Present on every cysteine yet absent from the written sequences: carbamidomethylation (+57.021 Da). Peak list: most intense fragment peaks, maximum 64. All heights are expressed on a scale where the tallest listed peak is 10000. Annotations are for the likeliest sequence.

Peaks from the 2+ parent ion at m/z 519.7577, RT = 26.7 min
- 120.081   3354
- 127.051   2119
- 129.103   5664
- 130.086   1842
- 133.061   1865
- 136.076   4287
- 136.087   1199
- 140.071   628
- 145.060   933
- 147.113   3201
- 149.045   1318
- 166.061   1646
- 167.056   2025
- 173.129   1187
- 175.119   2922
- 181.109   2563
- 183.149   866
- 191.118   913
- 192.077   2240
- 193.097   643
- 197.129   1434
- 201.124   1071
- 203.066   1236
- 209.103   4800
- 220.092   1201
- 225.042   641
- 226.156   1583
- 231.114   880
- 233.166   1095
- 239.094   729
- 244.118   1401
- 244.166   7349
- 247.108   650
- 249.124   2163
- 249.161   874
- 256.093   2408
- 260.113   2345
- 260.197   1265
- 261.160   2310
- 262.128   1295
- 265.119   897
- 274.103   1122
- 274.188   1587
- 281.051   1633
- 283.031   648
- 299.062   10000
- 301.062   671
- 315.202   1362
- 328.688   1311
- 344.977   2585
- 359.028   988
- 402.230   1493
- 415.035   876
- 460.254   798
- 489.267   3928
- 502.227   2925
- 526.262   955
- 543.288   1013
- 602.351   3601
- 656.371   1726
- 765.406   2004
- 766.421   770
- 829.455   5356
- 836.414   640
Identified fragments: y1 at 147.113; y2 at 244.166; y3 at 315.202; y4 at 402.230; y5 at 489.267; y6 at 602.351; y7 at 765.406; b2 at 145.060; b3 at 274.103; y1-H2O at 129.103; y1-NH3 at 130.086; y2-H2O at 226.156; b2-H2O at 127.051; b3-H2O at 256.093; imm(Y) at 136.076
Proposed sequence: GSEYLSSAPK - 0.99
PTMs: none | Elemental formula: C45H71N11O17 | Theoretical neutral mass: 1037.5029 Da | Precursor mass error: -2.0 ppm | Share of listed intensity explained: 34% | Cleavages seen: 8 of 9 | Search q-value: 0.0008 | Measured neutral mass: 1037.501 Da | Order not fixed by the main ion series: G1-S2

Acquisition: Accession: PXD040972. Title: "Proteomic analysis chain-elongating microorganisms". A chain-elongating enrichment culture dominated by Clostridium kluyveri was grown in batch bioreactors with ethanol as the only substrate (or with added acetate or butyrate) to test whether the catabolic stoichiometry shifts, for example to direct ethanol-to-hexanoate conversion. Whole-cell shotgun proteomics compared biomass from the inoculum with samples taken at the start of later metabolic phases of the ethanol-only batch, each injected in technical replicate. The proteins were cleaved with trypsin. How were the spectra acquired? On Q Exactive, using HCD.